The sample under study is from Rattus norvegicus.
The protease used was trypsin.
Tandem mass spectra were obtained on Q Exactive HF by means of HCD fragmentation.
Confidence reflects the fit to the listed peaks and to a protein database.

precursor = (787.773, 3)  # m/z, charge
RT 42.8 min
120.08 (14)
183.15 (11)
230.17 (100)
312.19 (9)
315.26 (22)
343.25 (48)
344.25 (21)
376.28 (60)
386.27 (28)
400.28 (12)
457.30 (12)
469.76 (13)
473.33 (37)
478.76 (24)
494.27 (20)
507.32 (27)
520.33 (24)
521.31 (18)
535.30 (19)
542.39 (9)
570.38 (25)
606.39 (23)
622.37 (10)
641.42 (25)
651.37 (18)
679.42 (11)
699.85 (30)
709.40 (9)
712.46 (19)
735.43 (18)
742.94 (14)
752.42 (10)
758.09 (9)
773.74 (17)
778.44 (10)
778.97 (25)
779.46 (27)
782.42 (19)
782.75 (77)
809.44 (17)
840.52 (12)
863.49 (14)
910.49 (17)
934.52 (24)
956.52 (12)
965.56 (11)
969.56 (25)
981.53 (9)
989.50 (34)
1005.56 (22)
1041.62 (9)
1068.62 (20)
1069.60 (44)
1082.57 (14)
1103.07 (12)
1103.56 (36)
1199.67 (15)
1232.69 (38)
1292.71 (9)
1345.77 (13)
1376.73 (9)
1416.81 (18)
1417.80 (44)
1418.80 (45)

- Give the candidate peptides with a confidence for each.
  (tmt)-IQHGFSGIPITATGTMGSK(tmt)
How sure: 0.99

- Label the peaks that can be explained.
  120.08 [Imm-F], 230.17 [intact tag], 312.19 [internal PIT], 315.26 [a(1)], 343.25 [b(1)], 376.28 [y(1)], 469.76 [b(7)-H2O^2+], 478.76 [b(7)^2+], 520.33 [y(3)], 535.30 [b(8)^2+], 651.37 [y(4)], 752.42 [y(5)], 809.44 [y(6)], 910.49 [y(7)], 956.52 [b(7)], 981.53 [y(8)], 1069.60 [b(8)], 1082.57 [y(9)], 1292.71 [y(11)]

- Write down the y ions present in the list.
  y1, y3, y4, y5, y6, y7, y8, y9 and y11.